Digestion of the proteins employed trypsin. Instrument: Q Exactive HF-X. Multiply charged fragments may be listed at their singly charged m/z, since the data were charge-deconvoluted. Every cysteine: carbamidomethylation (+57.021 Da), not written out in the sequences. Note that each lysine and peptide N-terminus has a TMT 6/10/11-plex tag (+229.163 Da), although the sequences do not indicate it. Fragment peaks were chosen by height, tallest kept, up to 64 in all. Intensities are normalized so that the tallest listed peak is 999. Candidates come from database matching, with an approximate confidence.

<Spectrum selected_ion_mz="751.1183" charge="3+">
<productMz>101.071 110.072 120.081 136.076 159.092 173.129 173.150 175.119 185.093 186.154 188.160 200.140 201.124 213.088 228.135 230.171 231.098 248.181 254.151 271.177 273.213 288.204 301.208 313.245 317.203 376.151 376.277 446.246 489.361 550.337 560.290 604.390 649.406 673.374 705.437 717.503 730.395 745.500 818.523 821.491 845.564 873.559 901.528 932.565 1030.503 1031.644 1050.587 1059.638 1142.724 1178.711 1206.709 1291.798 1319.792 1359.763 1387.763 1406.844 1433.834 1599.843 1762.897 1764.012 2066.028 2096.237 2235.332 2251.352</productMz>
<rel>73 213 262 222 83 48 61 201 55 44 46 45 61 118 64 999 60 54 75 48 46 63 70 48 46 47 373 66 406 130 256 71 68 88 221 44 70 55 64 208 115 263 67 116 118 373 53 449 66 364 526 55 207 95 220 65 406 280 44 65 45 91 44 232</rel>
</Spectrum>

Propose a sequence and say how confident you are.
1. ASKQWFINITDIK, probability 99%

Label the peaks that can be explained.
y1 376.277 | y2 489.361 | y3 604.390 | y4 705.437 | y5 818.523 | y6 932.565 | b1 301.208 | b3 745.500 | b4 873.559 | b5 1059.638 | b6 1206.709 | b7 1319.792 | b8 1433.834 | a1 273.213 | a3 717.503 | a4 845.564 | a5 1031.644 | a6 1178.711 | a7 1291.798 | precursor 2251.352 | imm Q 101.071 | imm F 120.081 | imm W 159.092 | tag ion 230.171

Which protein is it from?
Isoleucine--tRNA ligase, mitochondrial (IARS2, Q9NSE4), residues 477 to 489.

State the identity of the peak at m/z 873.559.
m/z 873.559 = b4; the first 4 residues (ASKQ), charge 1+.

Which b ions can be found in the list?
b1, b3, b4, b5, b6, b7 and b8.

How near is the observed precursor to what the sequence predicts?
Theory gives m/z 751.1188; the error is then -0.6 ppm.